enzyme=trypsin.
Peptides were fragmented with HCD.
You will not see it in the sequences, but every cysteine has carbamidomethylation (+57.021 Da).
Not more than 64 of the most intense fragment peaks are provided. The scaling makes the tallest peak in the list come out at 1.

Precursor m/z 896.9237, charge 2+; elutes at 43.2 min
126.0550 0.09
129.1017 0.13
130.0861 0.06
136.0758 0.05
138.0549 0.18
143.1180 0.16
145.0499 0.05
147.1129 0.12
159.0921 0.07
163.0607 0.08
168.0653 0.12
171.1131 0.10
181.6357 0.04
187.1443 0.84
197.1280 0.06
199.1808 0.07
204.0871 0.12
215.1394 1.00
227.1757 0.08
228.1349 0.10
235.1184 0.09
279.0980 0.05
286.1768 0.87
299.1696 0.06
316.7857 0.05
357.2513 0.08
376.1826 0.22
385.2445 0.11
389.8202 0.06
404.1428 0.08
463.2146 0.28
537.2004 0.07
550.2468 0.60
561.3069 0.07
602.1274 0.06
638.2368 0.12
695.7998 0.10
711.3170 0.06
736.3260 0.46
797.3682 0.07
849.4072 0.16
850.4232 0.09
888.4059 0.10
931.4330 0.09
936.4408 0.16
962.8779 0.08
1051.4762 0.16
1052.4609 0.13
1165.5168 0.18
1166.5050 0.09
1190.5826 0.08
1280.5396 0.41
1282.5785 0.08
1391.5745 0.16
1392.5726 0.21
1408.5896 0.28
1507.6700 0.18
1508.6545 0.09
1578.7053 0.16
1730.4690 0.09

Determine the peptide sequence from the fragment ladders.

In neutral form, the 2+ precursor at m/z 896.9237 has a mass of 1791.833 Da.

Start at 19.018 (water plus a proton) and follow the y series from the C-terminus:
y1 147.1129: +128.0951 = K
y 376.1826: +229.0697 = possibly D + N
y 463.2146: +87.0320 = S
y 550.2468: +87.0322 = S
y 736.3260: +186.0792 = W
y 849.4072: +113.0812 = L/I
y 936.4408: +87.0336 = S
y 1051.4762: +115.0354 = D
y 1165.5168: +114.0406 = N
y 1280.5396: +115.0228 = D
y 1408.5896: +128.0500 = Q
y 1507.6700: +99.0804 = V
y 1578.7053: +71.0353 = A
From the last y ion to the intact peptide (MH+): 214.13 = possibly L/I + T

b ions read from the N-terminal end; the starting point is a proton (1.007):
b2 215.1394: +214.1321 = possibly L/I + T
b3 286.1768: +71.0374 = A
b4 385.2445: +99.0677 = V

Sequence with mass gaps: <214.1321>AVQDNDSLWSS<229.0697>K. I and L are not distinguished.

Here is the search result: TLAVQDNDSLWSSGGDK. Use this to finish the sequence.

214.1321 = TL (calculated 214.132)
229.0697 = GGD (calculated 229.070)
Calculated mass 1791.828 Da; observed 1791.833 Da.

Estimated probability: 0.99
Matched peaks:
m/z 129.1017: y1-H2O
m/z 130.0861: y1-NH3
m/z 143.1180: int AV-CO
m/z 147.1129: y1
m/z 159.0921: imm(W)
m/z 171.1131: int AV
m/z 187.1443: a2
m/z 197.1280: b2-H2O
m/z 215.1394: b2
m/z 228.1349: int VQ
m/z 286.1768: b3
m/z 299.1696: int AVQ
m/z 357.2513: a4
m/z 376.1826: y4
m/z 385.2445: b4
m/z 463.2146: y5
m/z 550.2468: y6
m/z 695.7998: y13-H2O^2
m/z 736.3260: y7
m/z 849.4072: y8
m/z 888.4059: precursor-NH3^2
m/z 936.4408: y9
m/z 1051.4762: y10
m/z 1165.5168: y11
m/z 1280.5396: y12
m/z 1391.5745: y13-NH3
m/z 1392.5726: y13-NH3 iso1
m/z 1408.5896: y13
m/z 1507.6700: y14
m/z 1578.7053: y15